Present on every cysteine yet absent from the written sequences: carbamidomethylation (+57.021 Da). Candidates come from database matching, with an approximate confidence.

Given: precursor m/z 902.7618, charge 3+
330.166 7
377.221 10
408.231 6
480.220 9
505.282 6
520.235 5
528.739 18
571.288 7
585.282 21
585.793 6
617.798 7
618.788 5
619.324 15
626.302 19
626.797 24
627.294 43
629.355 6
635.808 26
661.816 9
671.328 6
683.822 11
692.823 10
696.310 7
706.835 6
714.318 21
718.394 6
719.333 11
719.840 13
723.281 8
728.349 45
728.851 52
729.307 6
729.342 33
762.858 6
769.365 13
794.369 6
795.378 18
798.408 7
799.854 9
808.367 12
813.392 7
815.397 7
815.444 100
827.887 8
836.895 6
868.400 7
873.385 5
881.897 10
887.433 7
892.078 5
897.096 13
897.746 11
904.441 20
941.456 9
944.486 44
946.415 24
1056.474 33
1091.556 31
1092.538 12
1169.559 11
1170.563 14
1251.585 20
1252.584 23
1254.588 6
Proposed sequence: AAHEAFSVQDITNACFEPVNQMVK
Probability correct: 99%
Could also be: none in contention
Modified residues: only the fixed ones; Theoretical neutral mass: 2705.2578 Da; Cleavages seen: 17 of 23; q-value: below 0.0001
Ion assignments: 330.17 = internal-DIT, 377.22 = y3, 408.23 = y7++, 480.22 = b5, 505.28 = y4, 520.24 = b10-NH3++, 528.74 = b10++, 585.28 = b11++, 619.32 = y5, 626.30 = y10++, 626.80 = b12-H2O++, 627.29 = b6, 635.81 = b12++, 661.82 = y11++, 683.82 = b13-H2O++, 692.82 = b13++, 696.31 = b7-H2O, 714.32 = b7, 718.39 = y6, 719.33 = b14-H2O++, 719.84 = b14-NH3++, 728.35 = b14++, 728.85 = b14++ M+1, 769.37 = y13++, 795.38 = b8-H2O, 798.41 = y7-NH3, 799.85 = b15-NH3++, 808.37 = b15++, 813.39 = b8, 815.44 = y7, 873.39 = b16-NH3++, 881.90 = b16++, 897.10 = precursor-NH3+++, 941.46 = b9, 944.49 = y8, 946.42 = b17++, 1056.47 = b10, 1091.56 = y9, 1169.56 = b11, 1170.56 = b11 M+1, 1251.59 = y10, 1252.58 = b12-H2O

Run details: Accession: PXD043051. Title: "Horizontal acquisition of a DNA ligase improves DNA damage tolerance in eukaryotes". Taxon: Adineta vaga. Soluble protein extraction by Dounce lysis, dialysis, FASP tryptic digestion, nanoUHPLC (C18 25 cm) on timsTOF Pro (Bruker) nanoLC-MS/MS. The sample: material: whole animal soluble protein extract. Protein cleavage by trypsin. The data come from timsTOF Pro.